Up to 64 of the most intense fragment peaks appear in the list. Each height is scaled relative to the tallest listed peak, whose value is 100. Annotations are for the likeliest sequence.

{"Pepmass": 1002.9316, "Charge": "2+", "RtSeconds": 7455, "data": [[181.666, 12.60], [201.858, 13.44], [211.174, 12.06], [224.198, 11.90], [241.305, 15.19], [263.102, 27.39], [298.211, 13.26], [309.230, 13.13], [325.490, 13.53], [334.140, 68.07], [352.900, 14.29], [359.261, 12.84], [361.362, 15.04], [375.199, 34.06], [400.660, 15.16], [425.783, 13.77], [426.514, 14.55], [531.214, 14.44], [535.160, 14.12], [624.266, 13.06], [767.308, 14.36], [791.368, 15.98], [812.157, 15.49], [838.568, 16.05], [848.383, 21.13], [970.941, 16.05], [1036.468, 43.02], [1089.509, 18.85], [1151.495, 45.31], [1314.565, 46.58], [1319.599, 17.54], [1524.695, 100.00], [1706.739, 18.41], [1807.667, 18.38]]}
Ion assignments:
375.199	y3+
791.368	y7+
848.383	y8+
1036.468	y10+
1151.495	y11+
1314.565	y12+
1524.695	y14+
263.102	b2+
334.140	b3+
970.941	parent-CH4SO++
Putative IDs:
1. FDAM[Oxidation]PLYDTSGPFGDAER, 0.99
Formula: C88H125N21O31S; Monoisotopic mass: 2003.8571 Da; Intensity explained: 54%; Bonds covered: 9 of 17; Stretches of unproven order: F1-D2, P5-L6, T9-S10, P12-D15, A16-R18
Apparently also in the isolation window: ALLSGNETEAANFANYYR [z=2] - b3+ 298.211, y9+ 1089.509, y11+ 1319.599, y15+ 1706.739

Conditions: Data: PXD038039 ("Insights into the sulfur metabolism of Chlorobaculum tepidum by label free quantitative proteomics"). Origin (species): Chlorobaculum tepidum TLS. Recorded for this sample: material: whole cell lysate; time: 40 hours post incubation. Protease for the digest: trypsin. Fragmentation was carried out by HCD.